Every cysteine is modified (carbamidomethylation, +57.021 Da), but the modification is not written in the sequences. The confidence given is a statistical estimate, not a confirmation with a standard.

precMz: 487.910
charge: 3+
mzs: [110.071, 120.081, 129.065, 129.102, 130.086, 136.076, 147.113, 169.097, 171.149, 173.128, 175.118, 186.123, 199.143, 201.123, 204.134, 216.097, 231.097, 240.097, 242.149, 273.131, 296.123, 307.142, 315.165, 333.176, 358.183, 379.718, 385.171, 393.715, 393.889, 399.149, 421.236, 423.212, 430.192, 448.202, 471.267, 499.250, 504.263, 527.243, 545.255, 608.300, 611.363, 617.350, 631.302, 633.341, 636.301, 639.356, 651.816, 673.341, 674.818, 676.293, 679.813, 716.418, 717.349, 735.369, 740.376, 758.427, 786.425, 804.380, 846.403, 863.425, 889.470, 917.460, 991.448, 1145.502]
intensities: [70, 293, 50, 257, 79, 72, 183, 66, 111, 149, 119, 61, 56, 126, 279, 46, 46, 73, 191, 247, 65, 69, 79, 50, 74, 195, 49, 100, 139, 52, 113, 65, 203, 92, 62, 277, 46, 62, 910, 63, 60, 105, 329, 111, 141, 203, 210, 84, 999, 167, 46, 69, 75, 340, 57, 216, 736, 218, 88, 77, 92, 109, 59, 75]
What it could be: {"ISNRPAFMPS(fo)EGK": "45%", "LSNRPAFMPS(fo)EGK": "45%"}
The I/L forms fit the peaks equally well.
Observed mass: 1460.708 Da
Identified fragments, taking the likeliest candidate: y1 = 147.113, y2 = 204.134, y3 = 333.176, y4 = 448.202, y5 = 545.255, y5(2+) = 273.131, y6 = 676.293, y9 = 991.448, y11(2+) = 631.302, y12(2+) = 674.818, b2 = 201.123, b3 = 315.165, b4 = 471.267, b6 = 639.356, b7 = 786.425, b7(2+) = 393.715, b8 = 917.460, y1-18 = 129.102, y1-17 = 130.086, y2-18 = 186.123, y4-18 = 430.192, y5-18 = 527.243, b9-17(2+) = 499.250, a2 = 173.128, a6 = 611.363, a7 = 758.427, a8 = 889.470, int PA = 169.097, int SNR = 358.183, int PS(fo)EG = 399.149, F immonium = 120.081

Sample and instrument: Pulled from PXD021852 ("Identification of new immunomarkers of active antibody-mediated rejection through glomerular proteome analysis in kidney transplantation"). Taxonomy: Homo sapiens. Glomeruli were laser-microdissected from formalin-fixed kidney allograft biopsies to characterise the glomerular proteome of active and chronic active antibody-mediated rejection compared with stable graft controls. Each biopsy was analysed in duplicate by label-free proteomics. Sample details: material: laser-microdissected glomeruli from FFPE kidney allograft biopsy. Enzymatic digestion was performed using trypsin. These spectra were measured on Orbitrap Fusion Lumos.